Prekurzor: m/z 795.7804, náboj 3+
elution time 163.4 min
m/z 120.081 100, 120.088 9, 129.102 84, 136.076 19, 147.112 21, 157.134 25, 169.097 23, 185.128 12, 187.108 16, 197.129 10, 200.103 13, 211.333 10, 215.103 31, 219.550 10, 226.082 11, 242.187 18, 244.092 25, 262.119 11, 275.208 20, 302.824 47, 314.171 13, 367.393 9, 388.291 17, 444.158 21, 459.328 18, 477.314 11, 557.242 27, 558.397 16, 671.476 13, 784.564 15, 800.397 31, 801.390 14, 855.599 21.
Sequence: VDFNEAQLKENLEALLVALKK
Assignment confidence: 0.90
Elemental formula: C108H181N27O33
Precursor mass error: -5.1 ppm
Cleavages seen: 9 of 20
Taxon: Proteus mirabilis
Residues the ladder does not order: V1-D2, F3-E13
Annotation:
120.08  F immonium
129.10  y1-H2O
147.11  y1
157.13  AL-CO internal
185.13  AL internal
187.11  a2
200.10  AQ internal
215.10  b2
226.08  NE-H2O internal
242.19  LK internal
244.09  NE internal
262.12  FN internal
275.21  y2
314.17  LEA internal
388.29  y3
459.33  y4
558.40  y5
671.48  y6
784.56  y7
801.39  b14++
855.60  y8

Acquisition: The study's record names Candida albicans and Proteus mirabilis HI4320. Pellets were bead-beaten in SDS lysis buffer; supernatants were concentrated on C4 SPE. Proteins were reduced, alkylated, acetone-precipitated and digested with trypsin/LysC. Nano-LC on a 50 cm C18 column, positive ESI, Q Exactive HF data-dependent Top15 HCD, label-free. Conditions of this sample: strain: HI4320; medium: KBM cell culture medium; treatment: none (unconditioned medium); time: 5 h. Enzyme: trypsin. Tandem mass spectra were obtained on Q Exactive HF.